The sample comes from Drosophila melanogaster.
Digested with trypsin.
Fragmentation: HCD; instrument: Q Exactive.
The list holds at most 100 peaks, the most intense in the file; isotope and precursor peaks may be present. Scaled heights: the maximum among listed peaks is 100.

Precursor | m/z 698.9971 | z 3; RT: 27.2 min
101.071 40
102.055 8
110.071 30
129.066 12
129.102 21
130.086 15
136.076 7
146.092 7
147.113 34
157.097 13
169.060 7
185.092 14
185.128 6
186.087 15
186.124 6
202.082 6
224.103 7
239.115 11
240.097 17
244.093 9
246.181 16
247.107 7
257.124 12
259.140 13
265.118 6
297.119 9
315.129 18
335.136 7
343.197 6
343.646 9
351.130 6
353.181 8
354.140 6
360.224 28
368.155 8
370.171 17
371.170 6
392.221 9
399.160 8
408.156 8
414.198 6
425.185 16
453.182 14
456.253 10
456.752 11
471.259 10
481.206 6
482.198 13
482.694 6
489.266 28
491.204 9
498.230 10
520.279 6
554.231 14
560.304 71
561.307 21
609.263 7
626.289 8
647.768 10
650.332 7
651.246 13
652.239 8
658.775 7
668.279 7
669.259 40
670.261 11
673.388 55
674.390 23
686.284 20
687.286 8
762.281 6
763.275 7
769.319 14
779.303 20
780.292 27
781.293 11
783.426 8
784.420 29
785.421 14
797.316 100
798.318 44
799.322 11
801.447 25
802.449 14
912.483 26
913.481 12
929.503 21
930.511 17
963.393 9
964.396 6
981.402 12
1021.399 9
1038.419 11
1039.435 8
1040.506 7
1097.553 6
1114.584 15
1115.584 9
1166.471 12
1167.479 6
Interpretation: SNNHTDQPSGQQQLAENVK
ID confidence: 0.99
Modified residues: none
Monoisotopic mass: 2093.9726 Da
Precursor mass error: -1.5 ppm
Bond coverage: 15 of 18
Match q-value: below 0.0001
From protein: Fragile X messenger ribonucleoprotein 1 homolog (Fmr1, Q9NFU0)
Neutral mass: 2093.969 Da
Residues whose order the peaks leave open: S1-N2, N3-H4, P8-S9
Assignments:
797.316,b7
560.304,y5
673.388,y6
798.318,b7 isotope
101.071,immonium Q
669.259,b6
147.113,y1
110.071,immonium H
784.420,y7-17
360.224,y3
489.266,y4
780.292,b7-17
912.483,y8-17
801.447,y7
674.390,y6 isotope
129.102,y1-18
929.503,y8
561.307,y5 isotope
779.303,b7-18
315.129,int. AEN
370.171,int. QPSG
930.511,y8 isotope
246.181,y2
130.086,y1-17
186.087,int. GQ
1114.584,y10
554.231,b5
785.421,y7-17 isotope
802.449,y7 isotope
453.182,b4
185.092,int. PS
769.319,a7
157.097,int. PS-28
651.246,b6-18
482.198,b9-18^2
257.124,int. QQ
1166.471,b11
981.402,b9
913.481,y8-17 isotope
799.322,b7 2nd isotope
1038.419,b10
670.261,b6 isotope
239.115,int. HT
456.752,y8-18^2 isotope
781.293,b7-17 isotope
456.253,y8-18^2
498.230,int. PSGQQ
471.259,y4-18
647.768,b12^2
1021.399,b10-17
244.093,int. DQ
1115.584,y10 isotope
963.393,b9-18
491.204,b9^2
297.119,int. AEN-18
392.221,y7-18^2
102.055,immonium E
626.289,int. PSGQQQ
399.160,b7^2
335.136,b6^2
354.140,int. HTD
964.396,b9-18 isotope
1097.553,y10-17
185.128,int. LA
202.082,b2
371.170,int. QPSG isotope
414.198,int. AENV
343.197,y3-17
520.279,y9-18^2
1167.479,b11 isotope